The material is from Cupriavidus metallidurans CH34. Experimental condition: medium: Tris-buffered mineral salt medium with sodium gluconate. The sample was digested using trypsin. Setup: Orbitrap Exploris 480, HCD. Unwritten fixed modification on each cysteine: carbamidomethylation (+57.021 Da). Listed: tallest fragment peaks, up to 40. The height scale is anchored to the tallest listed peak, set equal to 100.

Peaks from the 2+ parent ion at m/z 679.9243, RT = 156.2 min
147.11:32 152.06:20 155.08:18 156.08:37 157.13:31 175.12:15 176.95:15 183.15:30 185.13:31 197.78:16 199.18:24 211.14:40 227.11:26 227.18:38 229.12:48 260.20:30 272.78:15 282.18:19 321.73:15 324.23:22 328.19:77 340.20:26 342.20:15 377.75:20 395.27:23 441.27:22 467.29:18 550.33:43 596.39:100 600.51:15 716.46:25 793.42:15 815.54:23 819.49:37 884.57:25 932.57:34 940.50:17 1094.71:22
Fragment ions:
156.08	y1
227.11	y2
340.20	y3
550.33	y5
229.12	b2
328.19	b3
441.27	b4
282.18	internal API
324.23	internal PIL
Interpretation: LDVLLIAAPILAH [confident]
PTMs: none | Explained intensity: 30% | Backbone bonds with an ion: 7 of 12 | From protein: DUF2863 family protein (Rmet_2494, Q1LKF5) | Organism: Cupriavidus metallidurans | Neutral mass: 1357.834 Da | Termini: one end was not made by the enzyme